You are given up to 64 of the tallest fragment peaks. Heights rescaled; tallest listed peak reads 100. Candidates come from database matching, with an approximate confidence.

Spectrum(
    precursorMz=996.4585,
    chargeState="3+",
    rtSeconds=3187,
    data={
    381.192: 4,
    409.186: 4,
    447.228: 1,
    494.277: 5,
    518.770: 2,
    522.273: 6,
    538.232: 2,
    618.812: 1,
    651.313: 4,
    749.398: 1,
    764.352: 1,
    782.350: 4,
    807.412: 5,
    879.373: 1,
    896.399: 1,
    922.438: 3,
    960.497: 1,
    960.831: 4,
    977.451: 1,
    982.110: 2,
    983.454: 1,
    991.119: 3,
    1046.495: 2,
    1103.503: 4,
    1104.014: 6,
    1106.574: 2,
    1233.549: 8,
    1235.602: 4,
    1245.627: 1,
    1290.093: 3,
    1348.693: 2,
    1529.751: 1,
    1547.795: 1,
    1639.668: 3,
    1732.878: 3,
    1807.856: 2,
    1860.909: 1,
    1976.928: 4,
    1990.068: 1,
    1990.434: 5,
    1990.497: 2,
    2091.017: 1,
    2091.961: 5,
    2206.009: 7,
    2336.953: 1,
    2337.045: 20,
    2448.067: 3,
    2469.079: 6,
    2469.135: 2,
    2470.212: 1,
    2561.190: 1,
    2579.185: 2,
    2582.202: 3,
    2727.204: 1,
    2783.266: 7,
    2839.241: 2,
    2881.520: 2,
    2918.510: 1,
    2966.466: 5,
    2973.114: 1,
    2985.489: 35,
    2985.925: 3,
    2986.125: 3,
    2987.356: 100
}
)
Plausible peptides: {"GFGFIEMNDDEGQQAIEALN[Deamidated]GREFNGK": "strong, 95%"}
Molecular formula: C128H191N35O46S
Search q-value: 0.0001
Observed mass: 2986.354 Da
Stretches of unproven order: G3-F4, D10-E11, G12-Q13, Q14-A15, A18-L19, G21-K27
Assigned peaks: {"a(4)": 381.192, "b(4)": 409.186, "int GFIE": 447.228, "a(5)": 494.277, "b(5)": 522.273, "b(6)": 651.313, "b(7)-H2O": 764.352, "b(7)": 782.350, "y(7)": 807.412, "b(8)-NH3": 879.373, "b(8)": 896.399, "y(8)": 922.438, "y(26)^3+": 977.451, "y(19)^2+": 1046.495, "y(20)^2+": 1103.503, "y(20)^2+ isotope": 1104.014, "y(10)": 1106.574, "y(22)^2+": 1233.549, "y(11)": 1235.602, "y(23)^2+": 1290.093, "y(12)": 1348.693, "y(14)-H2O": 1529.751, "y(14)": 1547.795, "b(15)": 1639.668, "y(16)": 1732.878, "y(18)": 1976.928, "y(19)": 2091.961, "y(20)": 2206.009, "y(21)": 2337.045, "y(22)-H2O": 2448.067, "y(23)-H2O": 2561.190, "y(23)": 2579.185, "y(25)": 2783.266, "precursor": 2987.356}

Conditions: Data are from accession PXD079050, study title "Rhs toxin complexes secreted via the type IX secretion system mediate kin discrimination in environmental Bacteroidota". The sample was prepared from Chryseobacterium nematophagum. The sample: material: culture supernatant (secreted proteins); time: overnight culture; extract: TCA precipitation. Protease used: trypsin. The measurements were made on timsTOF HT.